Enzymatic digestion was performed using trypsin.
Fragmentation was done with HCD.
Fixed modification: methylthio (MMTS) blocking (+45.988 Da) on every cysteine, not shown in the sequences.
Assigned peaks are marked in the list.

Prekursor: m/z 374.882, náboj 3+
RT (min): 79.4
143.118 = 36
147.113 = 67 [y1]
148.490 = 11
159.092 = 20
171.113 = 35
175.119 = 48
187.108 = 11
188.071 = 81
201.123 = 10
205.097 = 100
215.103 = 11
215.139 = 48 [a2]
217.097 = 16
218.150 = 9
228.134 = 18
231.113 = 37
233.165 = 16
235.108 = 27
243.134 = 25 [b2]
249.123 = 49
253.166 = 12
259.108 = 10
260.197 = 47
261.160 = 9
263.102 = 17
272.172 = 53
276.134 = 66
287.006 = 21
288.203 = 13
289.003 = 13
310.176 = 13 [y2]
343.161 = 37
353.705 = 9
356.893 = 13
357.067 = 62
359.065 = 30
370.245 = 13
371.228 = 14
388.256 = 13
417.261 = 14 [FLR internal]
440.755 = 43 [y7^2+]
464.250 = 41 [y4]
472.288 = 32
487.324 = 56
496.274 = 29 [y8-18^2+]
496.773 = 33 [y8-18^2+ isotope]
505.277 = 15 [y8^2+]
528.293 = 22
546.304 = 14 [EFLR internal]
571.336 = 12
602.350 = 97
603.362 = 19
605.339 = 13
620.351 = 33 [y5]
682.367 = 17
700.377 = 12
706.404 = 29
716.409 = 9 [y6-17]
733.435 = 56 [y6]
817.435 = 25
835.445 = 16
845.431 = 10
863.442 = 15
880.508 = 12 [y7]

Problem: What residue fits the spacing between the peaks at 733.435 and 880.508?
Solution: Difference 147.073, in line with phenylalanine (F) (residue mass 147.068).

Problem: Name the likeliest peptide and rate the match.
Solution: IEFLRPGYK (0.99)